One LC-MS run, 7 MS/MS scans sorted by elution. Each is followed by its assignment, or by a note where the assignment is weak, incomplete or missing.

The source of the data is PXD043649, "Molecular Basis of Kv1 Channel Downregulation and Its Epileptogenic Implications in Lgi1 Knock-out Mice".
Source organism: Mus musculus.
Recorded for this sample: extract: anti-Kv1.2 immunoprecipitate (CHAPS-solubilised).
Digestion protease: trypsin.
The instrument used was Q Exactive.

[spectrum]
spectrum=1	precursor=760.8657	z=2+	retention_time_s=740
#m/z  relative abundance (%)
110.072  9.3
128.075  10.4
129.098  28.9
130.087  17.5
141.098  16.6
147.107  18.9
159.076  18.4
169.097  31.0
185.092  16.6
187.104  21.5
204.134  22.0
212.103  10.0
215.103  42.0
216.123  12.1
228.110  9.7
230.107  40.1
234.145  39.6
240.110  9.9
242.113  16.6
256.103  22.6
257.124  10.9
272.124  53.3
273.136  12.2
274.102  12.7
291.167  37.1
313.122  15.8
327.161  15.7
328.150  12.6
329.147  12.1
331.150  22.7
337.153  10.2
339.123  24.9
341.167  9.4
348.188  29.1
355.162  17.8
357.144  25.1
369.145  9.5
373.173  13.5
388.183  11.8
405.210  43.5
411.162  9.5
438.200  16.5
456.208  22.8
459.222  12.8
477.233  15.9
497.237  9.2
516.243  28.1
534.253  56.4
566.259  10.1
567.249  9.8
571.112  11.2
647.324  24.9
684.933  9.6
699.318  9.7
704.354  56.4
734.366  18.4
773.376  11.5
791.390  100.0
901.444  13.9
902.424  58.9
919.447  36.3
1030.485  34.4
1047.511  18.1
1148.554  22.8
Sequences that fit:
1. VDGTTQQSGIENSK(+57.02) 0.55
2. VDGTTQQSGIE(+57.02)NSK 0.15
3. none of these 0.30
These differ only in where the modification sits.
Precursor neutral mass: 1519.717 Da
Labelled peaks under the best match: 159.076 = internal GT, 204.134 = y1, 215.103 = b2, 257.124 = internal QQ, 272.124 = b3, 274.102 = internal DGT, 291.167 = y2, 355.162 = b4-H2O, 373.173 = b4, 388.183 = y3-NH3, 405.210 = y3, 456.208 = b5-H2O, 459.222 = internal TTQQ, 516.243 = y4-H2O, 534.253 = y4, 704.354 = y6, 773.376 = y7-H2O, 791.390 = y7, 901.444 = y8-H2O, 902.424 = y8-NH3, 919.447 = y8, 1030.485 = y9-NH3, 1047.511 = y9, 1148.554 = y10

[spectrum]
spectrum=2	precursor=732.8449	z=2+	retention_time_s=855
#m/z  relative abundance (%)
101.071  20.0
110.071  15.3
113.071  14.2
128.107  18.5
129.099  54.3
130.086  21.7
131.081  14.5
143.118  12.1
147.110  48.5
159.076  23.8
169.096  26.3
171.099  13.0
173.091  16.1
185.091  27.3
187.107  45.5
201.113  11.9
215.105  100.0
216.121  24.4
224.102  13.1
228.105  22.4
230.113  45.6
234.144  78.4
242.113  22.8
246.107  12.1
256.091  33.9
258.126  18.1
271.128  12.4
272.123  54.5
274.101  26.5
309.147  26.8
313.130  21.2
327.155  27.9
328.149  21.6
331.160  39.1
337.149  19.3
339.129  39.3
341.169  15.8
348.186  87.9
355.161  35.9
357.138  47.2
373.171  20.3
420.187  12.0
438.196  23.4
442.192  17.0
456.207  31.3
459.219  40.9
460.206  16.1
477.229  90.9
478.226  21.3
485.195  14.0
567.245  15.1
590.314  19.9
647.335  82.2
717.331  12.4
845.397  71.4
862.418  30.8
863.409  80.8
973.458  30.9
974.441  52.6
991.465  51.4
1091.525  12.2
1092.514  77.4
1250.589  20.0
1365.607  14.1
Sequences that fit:
1. VDGTTQQ(+0.98)SGIENSK 0.85
2. VDGTTQ(+0.98)QSGIENSK 0.15
These differ only in where the modification sits.
Explained intensity: 64% | Bond coverage: 11 of 13 | Precursor neutral mass: 1463.675 Da
Labelled peaks under the best match: 101.071 = immonium Q, 130.086 = y1-NH3, 131.081 = internal GT-CO, 159.076 = internal GT, 187.107 = a2, 215.105 = b2, 230.113 = internal TQ, 234.144 = y2, 256.091 = internal DGT-H2O, 272.123 = b3, 274.101 = internal DGT, 331.160 = y3-NH3, 348.186 = y3, 355.161 = b4-H2O, 373.171 = b4, 456.207 = b5-H2O, 459.219 = y4-H2O, 460.206 = y4-NH3, 477.229 = y4, 590.314 = y5, 647.335 = y6, 845.397 = y8-H2O, 863.409 = y8, 973.458 = y9-H2O, 974.441 = y9-NH3, 991.465 = y9, 1092.514 = y10, 1250.589 = y12, 1365.607 = y13

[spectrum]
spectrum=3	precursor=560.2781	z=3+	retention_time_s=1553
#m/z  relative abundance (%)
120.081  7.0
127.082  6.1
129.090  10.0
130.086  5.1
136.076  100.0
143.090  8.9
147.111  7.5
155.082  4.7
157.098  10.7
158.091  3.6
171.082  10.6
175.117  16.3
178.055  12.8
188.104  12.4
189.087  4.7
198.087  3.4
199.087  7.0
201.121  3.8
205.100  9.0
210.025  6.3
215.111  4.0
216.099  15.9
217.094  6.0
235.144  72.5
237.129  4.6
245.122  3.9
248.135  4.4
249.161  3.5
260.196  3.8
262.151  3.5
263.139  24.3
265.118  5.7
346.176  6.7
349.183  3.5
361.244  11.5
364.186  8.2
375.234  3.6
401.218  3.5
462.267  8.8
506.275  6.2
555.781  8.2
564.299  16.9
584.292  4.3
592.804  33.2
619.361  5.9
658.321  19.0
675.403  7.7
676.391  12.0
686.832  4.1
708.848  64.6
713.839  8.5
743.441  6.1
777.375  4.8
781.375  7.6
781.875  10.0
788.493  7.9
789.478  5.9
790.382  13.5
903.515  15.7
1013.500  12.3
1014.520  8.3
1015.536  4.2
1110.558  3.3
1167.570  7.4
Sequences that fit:
1. VYTMGPPRE(+57.02)ELSSR 0.65
2. VYTMGPPREE(+57.02)LSSR 0.10
3. none of these 0.25
These differ only in where the modification sits.
Precursor neutral mass: 1677.812 Da
Labelled peaks under the best match: 136.076 = immonium Y, 155.082 = internal GP, 158.091 = y1-NH3, 175.117 = y1, 235.144 = a2, 245.122 = y2-NH3, 262.151 = y2, 263.139 = b2, 265.118 = internal YT, 346.176 = b3-H2O, 349.183 = y3, 364.186 = b3, 462.267 = y4, 555.781 = y9-NH3++, 564.299 = y9++, 584.292 = y10-NH3++, 592.804 = y10++, 658.321 = y11++, 708.848 = y12++, 777.375 = y6, 781.375 = y13-H2O++, 781.875 = y13-H2O++ M+1, 790.382 = y13++, 1013.500 = y8-NH3, 1110.558 = y9-NH3, 1167.570 = y10-NH3

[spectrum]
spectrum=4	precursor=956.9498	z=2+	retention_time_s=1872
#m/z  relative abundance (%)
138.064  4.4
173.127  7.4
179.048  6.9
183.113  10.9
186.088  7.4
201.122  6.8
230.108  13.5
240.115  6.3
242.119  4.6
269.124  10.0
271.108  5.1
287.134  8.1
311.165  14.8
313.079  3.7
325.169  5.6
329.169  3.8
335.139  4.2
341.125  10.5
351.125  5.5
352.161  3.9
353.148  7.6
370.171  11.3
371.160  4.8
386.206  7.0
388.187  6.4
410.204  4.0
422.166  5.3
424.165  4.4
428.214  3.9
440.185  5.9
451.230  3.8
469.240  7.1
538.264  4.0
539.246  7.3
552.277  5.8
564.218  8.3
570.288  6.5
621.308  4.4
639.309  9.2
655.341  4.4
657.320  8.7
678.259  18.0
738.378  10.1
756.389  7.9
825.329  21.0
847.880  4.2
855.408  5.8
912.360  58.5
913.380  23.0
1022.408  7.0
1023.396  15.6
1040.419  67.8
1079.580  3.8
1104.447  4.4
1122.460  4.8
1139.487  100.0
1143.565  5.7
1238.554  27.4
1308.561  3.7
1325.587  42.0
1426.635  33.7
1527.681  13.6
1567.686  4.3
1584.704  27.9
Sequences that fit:
1. VTQGTTSVVQSFNRGD(+57.02)C(+57.02) 0.70
2. none of these 0.30
Precursor neutral mass: 1911.885 Da
Labelled peaks: 173.127 = a2, 179.048 = y1, 183.113 = b2-H2O, 186.088 = internal QG, 201.122 = b2, 269.124 = internal TQG-H2O, 287.134 = internal TQG, 386.206 = b4, 469.240 = b5-H2O, 564.218 = y4, 570.288 = b6-H2O, 657.320 = b7-H2O, 678.259 = y5, 756.389 = b8-H2O, 825.329 = y6, 847.880 = y15-H2O++, 912.360 = y7, 1022.408 = y8-H2O, 1023.396 = y8-NH3, 1040.419 = y8, 1122.460 = y9-NH3, 1139.487 = y9, 1238.554 = y10, 1308.561 = y11-NH3, 1325.587 = y11, 1426.635 = y12, 1527.681 = y13, 1567.686 = y14-NH3, 1584.704 = y14

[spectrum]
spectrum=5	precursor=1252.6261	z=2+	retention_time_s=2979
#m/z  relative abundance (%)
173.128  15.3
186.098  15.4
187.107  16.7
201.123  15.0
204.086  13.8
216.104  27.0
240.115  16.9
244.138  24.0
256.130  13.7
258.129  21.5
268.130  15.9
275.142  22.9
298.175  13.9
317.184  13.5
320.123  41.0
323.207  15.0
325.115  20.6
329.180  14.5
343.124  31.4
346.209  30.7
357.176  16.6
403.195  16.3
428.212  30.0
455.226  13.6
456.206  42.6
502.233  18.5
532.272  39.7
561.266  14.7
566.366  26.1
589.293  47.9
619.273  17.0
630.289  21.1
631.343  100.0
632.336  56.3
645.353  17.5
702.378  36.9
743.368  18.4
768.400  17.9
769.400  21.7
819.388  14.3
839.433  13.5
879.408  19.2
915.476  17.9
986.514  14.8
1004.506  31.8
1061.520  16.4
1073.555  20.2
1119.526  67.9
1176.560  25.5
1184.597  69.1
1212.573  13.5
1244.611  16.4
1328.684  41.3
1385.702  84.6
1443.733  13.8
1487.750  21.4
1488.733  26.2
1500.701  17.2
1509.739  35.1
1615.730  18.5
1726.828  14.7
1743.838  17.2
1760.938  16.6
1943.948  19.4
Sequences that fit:
1. NGFIQSLK(+58.01)DDPSQSANVLGEAQK 0.40
2. none of these 0.60
Precursor neutral mass: 2503.238 Da
Labelled peaks: 329.180 = y3-NH3, 346.209 = y3, 532.272 = y5, 630.289 = b6-NH3, 645.353 = y6, 743.368 = b7-NH3, 1061.520 = b9, 1176.560 = b10, 1328.684 = y13, 1443.733 = y14, 1726.828 = y16-H2O

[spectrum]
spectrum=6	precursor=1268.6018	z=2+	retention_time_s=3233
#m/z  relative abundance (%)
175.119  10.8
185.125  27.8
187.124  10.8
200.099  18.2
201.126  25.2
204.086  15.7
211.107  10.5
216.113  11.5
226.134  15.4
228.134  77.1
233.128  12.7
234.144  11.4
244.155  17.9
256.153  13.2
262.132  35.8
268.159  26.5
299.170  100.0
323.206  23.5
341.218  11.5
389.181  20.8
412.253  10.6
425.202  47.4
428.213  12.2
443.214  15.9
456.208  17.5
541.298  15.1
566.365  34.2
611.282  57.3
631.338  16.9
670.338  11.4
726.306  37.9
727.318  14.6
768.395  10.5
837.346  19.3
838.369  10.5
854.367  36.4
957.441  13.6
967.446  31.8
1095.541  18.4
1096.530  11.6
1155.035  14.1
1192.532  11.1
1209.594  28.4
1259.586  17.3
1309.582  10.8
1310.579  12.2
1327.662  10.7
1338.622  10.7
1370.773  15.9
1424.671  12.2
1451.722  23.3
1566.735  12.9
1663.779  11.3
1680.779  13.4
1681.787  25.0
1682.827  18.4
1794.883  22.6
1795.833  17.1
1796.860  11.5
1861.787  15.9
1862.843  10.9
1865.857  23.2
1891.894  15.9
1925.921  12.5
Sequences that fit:
1. VQALEEAN(+0.98)NDLENKIQDWYDK 0.75
2. VQALEEANN(+0.98)DLENKIQDWYDK 0.20
These differ only in where the modification sits.
Precursor neutral mass: 2535.189 Da
Labelled peaks under the best match: 211.107 = b2-NH3, 228.134 = b2, 299.170 = b3, 412.253 = b4, 425.202 = y3, 443.214 = internal ALEE, 541.298 = b5, 611.282 = y4, 670.338 = b6, 726.306 = y5, 837.346 = y6-NH3, 854.367 = y6, 967.446 = y7, 1095.541 = y8, 1155.035 = y19++, 1209.594 = y9, 1259.586 = p-H2O++, 1309.582 = b12-H2O, 1310.579 = b12-NH3, 1338.622 = y10, 1451.722 = y11, 1566.735 = y12, 1663.779 = y13-NH3, 1680.779 = y13, 1681.787 = y13 M+1, 1682.827 = b15, 1795.833 = y14, 1925.921 = b17

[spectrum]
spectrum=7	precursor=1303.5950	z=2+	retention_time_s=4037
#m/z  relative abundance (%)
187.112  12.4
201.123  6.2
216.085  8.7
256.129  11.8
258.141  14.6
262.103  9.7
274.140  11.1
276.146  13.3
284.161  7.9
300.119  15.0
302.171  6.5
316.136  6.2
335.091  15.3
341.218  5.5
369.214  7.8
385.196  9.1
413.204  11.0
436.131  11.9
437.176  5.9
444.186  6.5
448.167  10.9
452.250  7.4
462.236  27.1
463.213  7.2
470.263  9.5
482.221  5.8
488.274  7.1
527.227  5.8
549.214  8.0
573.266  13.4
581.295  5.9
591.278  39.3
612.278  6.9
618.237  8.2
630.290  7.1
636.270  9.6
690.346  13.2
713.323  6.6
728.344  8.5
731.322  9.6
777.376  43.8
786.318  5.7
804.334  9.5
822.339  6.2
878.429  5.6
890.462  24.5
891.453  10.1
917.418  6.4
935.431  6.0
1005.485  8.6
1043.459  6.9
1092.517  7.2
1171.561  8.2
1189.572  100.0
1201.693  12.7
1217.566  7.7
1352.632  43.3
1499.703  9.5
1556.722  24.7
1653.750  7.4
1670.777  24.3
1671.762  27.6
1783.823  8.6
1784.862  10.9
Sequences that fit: none found
Precursor neutral mass: 2605.175 Da